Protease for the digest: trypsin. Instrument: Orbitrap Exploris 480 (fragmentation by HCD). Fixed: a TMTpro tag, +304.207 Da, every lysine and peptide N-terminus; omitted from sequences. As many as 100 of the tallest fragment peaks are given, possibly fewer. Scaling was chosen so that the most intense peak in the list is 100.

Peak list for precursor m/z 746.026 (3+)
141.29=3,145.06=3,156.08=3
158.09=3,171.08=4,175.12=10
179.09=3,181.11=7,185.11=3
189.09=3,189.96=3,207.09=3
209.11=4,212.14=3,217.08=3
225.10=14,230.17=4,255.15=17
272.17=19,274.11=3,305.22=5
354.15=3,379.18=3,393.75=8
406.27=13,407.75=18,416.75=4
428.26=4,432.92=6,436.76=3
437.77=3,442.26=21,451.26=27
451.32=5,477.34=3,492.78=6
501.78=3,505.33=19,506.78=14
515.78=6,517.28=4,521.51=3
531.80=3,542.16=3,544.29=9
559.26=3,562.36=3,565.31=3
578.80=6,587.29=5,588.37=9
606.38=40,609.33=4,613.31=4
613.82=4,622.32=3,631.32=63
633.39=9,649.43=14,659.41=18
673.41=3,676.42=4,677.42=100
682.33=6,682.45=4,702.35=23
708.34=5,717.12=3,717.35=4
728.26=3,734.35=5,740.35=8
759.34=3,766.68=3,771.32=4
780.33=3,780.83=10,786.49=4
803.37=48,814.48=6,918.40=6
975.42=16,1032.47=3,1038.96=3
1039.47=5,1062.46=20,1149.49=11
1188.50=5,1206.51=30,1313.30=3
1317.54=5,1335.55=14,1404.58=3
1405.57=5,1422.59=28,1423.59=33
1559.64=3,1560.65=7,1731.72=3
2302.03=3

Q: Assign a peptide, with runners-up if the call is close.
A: TVTAHSEGSSGDGDGGGSTPR (0.99)

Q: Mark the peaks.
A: 145.06 int GS, 158.09 y1-NH3+, 171.08 int ST-H2O, 175.12 y1+, 181.11 int AH-CO, 189.09 int ST, 207.09 int HS-H2O, 209.11 int AH, 217.08 int SE, 225.10 int HS, 255.15 y2-NH3+, 272.17 y2+, 274.11 int SEG, 305.22 intact tag, 354.15 int HSE, 406.27 b1+, 407.75 b5++, 442.26 b6-H2O++, 451.26 b6++, 477.34 a2+, 505.33 b2+, 506.78 b7-H2O++, 515.78 b7++, 517.28 y5+, 544.29 b8++, 578.80 b9-H2O++, 588.37 b3-H2O+, 606.38 b3+, 613.31 y7-H2O+, 622.32 b10-H2O++, 631.32 y7+, 649.43 a4+, 659.41 b4-H2O+, 677.42 b4+, 708.34 b12-H2O++, 717.35 b12++, 740.35 parent-NH3+++, 771.32 y17-H2O++, 780.33 y17++, 786.49 a5+, 803.37 y9+, 814.48 b5+, 918.40 y10+, 975.42 y11+, 1062.46 y12+, 1149.49 y13+, 1188.50 y14-H2O+, 1206.51 y14+, 1317.54 y15-H2O+, 1335.55 y15+, 1404.58 y16-H2O+, 1422.59 y16+, 1423.59 y16+ iso1, 1559.64 y17+, 1731.72 y19+

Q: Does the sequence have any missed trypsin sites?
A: No, none.

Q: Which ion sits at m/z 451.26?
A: m/z 451.26 represents b6++, namely the first 6 residues (TVTAHS), charge 2+.